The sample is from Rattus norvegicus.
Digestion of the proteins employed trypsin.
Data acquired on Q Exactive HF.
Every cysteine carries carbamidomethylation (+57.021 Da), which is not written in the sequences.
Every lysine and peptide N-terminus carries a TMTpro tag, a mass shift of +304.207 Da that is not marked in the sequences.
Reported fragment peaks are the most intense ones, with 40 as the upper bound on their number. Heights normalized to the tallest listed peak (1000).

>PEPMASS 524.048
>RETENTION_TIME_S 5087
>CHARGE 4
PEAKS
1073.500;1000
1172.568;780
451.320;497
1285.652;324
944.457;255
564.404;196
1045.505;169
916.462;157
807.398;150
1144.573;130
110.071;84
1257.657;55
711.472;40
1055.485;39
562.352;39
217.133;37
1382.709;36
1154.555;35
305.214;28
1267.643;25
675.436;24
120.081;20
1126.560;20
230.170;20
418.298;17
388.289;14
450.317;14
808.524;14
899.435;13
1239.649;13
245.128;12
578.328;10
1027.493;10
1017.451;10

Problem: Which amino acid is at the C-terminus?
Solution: K, lysine.

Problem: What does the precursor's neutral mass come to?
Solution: 2092.163 Da, where the mass equals 4 times (m/z − 1.00728).

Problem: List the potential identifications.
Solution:
* LCNDHEVLPFIK (confidence 99%)

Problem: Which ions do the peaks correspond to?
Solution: H immonium (110.071); F immonium (120.081); int. PF-CO (217.133); int. PF (245.128); intact tag (305.214); b(1) (418.298); y(1) (451.320); y(2) (564.404); b(2) (578.328); y(3) (711.472); b(4) (807.398); y(4) (808.524); a(5) (916.462); b(5) (944.457); a(6) (1045.505); b(6)-H2O (1055.485); b(6) (1073.500); a(7) (1144.573); b(7)-H2O (1154.555); b(7) (1172.568); a(8) (1257.657); b(8)-H2O (1267.643); b(8) (1285.652); b(9) (1382.709)

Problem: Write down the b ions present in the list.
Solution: b1, b2, b4, b5, b6, b7, b8 and b9.

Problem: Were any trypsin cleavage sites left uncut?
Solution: None present.

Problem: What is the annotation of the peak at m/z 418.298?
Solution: m/z 418.298 is b(1): the first residue (L), charge 1+.

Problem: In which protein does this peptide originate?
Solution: Heterogeneous nuclear ribonucleoprotein L-like (Hnrnpll, A0ABK0M262), residues 522 to 533 (shared; other genes: 1).